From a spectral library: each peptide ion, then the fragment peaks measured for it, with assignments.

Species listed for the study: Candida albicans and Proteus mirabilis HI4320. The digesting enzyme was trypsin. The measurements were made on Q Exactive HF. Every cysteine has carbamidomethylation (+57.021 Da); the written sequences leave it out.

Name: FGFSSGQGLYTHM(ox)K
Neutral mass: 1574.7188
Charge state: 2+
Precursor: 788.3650
120.081,100.0 [Imm-F]; 129.103,13.2 [y1-H2O]; 130.086,3.8 [y1-NH3]; 136.062,5.0; 136.076,7.9 [Imm-Y]; 143.118,3.1; 147.113,6.5 [y1]; 157.061,2.6; 161.837,2.6; 169.096,2.6
171.450,2.2; 174.319,2.3; 175.119,8.0; 177.102,12.5 [a2]; 187.145,2.6; 205.097,18.5 [b2]; 207.113,4.1 [internal FS-CO]; 215.140,3.2; 218.660,3.3; 221.104,3.8 [internal TH-H2O]
227.101,2.9; 230.150,4.6 [y2-CH4SO]; 235.108,6.6 [internal FS]; 239.114,4.5 [internal TH]; 247.108,3.8; 269.910,2.8; 276.138,2.6 [y2-H2O]; 292.128,3.5 [internal GFS]; 294.148,9.3 [y2]; 322.149,3.3
352.164,2.9 [b3]; 367.210,13.2 [y3-CH4SO]; 431.207,7.5 [y3]; 432.204,3.0; 468.258,6.0 [y4-CH4SO]; 484.742,2.7; 485.240,3.2; 532.254,5.0 [y4]; 539.645,2.8; 631.318,5.9 [y5-CH4SO]
695.313,4.1 [y5]; 801.422,9.0 [y7-CH4SO]; 814.463,5.8; 865.425,4.5 [y7]; 984.328,2.9; 987.523,3.3; 1073.542,6.2 [y10-CH4SO]
Match confidence: very high

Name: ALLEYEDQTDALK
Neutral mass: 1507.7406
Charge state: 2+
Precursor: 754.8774
129.103,8.7 [y1-H2O]; 130.066,4.5; 130.086,6.5 [y1-NH3]; 136.076,100.0 [Imm-Y]; 147.113,11.3 [y1]; 153.066,4.3; 157.134,61.2 [a2]; 158.093,4.3; 159.091,12.0; 171.076,36.1
175.119,15.7; 185.129,59.5 [b2]; 187.145,4.3; 199.072,96.3; 199.181,5.3; 207.112,8.1; 215.139,19.3; 227.175,6.1; 233.129,6.8; 235.108,6.5
243.134,21.8; 244.093,5.4; 247.107,7.8; 253.192,5.1; 260.197,6.4 [y2]; 265.118,7.6; 276.167,5.6; 288.119,6.0 [internal TDA]; 293.114,8.5; 298.213,13.1 [b3]
316.128,11.0; 318.145,9.7; 331.234,10.7 [y3]; 334.140,43.6; 344.125,4.1; 350.134,6.1; 362.135,52.1; 373.146,7.3; 377.216,5.0; 427.255,4.2 [b4]
433.173,16.1; 434.237,16.8; 446.261,13.4 [y4]; 505.274,20.3; 530.189,5.3; 531.204,5.3; 547.310,12.1 [y5]; 548.200,36.7; 616.304,5.6; 619.238,9.2
633.331,20.3; 658.344,6.2 [y6-NH3]; 675.371,10.0 [y6]; 704.370,53.6; 790.396,15.7 [y7]; 812.464,12.1; 890.448,41.1; 919.438,14.5 [y8]; 961.486,29.0; 1076.514,28.7
1082.499,19.6 [y9]; 1147.548,19.6; 1211.556,6.7; 1212.543,4.6
Match confidence: very high

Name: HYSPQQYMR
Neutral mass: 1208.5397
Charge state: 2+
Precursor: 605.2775
120.081,12.5; 129.103,47.0; 130.087,18.4; 136.062,46.5; 136.076,38.9 [Imm-Y]; 138.066,11.1; 146.060,6.1; 147.113,20.5; 152.057,24.0; 157.098,6.2
157.134,13.2; 158.093,13.9 [y1-NH3]; 159.077,7.2; 165.069,6.5; 166.061,9.1; 175.119,64.6 [y1]; 180.102,17.4; 181.110,6.1; 183.113,9.7; 185.129,5.6
187.070,9.0; 187.144,12.6; 192.077,6.8; 195.089,8.0; 200.139,7.1; 209.104,9.6; 215.139,19.4; 216.086,11.3; 216.104,9.2; 226.119,12.3
228.114,28.4; 235.119,8.8; 244.094,14.9; 256.109,6.8; 273.135,100.0 [a2]; 278.153,11.7; 288.204,5.8; 289.132,7.5 [y2-NH3]; 301.130,78.4 [b2]; 313.188,10.7
316.374,5.5; 316.597,5.8; 328.223,10.5; 340.140,34.4; 354.178,15.8 [internal PQQ]; 391.232,5.5; 441.211,8.9 [internal SPQQ]; 458.259,6.6; 517.238,5.9 [internal PQQY]; 517.317,6.2
541.346,88.0; 588.350,8.5; 649.330,5.6; 726.416,11.0; 764.344,7.5; 797.451,13.3; 805.372,6.4 [y6-NH3]; 822.394,42.3 [y6]; 852.616,6.2; 891.420,6.6 [y7-H2O]
896.506,11.0; 909.427,68.8 [y7]; 948.480,8.6; 1072.485,30.0 [y8]
Match confidence: very high